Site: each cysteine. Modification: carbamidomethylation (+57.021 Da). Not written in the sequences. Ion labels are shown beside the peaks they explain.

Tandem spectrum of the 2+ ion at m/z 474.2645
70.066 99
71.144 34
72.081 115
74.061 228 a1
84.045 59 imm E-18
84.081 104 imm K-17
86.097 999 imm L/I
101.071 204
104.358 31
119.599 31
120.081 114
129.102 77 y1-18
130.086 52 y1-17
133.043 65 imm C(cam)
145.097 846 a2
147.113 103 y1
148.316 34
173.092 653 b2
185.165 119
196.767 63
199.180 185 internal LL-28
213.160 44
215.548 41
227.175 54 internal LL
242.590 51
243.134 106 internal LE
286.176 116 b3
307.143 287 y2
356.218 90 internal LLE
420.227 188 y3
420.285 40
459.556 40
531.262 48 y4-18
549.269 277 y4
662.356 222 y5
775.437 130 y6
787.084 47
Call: TALLELCK
Reliability: 99%
Modifications: only the fixed ones | Molecular formula: C41H74N10O13S | Bonds covered: 6 of 7 | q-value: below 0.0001 | Protein's organism: Dicentrarchus labrax | Precursor neutral mass: 946.514 Da

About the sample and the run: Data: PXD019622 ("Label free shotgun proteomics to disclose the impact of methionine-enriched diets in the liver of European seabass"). The sample comes from Dicentrarchus labrax. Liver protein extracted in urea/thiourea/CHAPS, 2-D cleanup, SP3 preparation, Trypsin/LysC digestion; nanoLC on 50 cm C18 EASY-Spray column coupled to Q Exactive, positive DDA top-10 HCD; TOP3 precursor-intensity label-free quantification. Experimental condition: material: liver; time: 85 days of feeding. Enzymatic digestion was performed using trypsin. MS used: Q Exactive.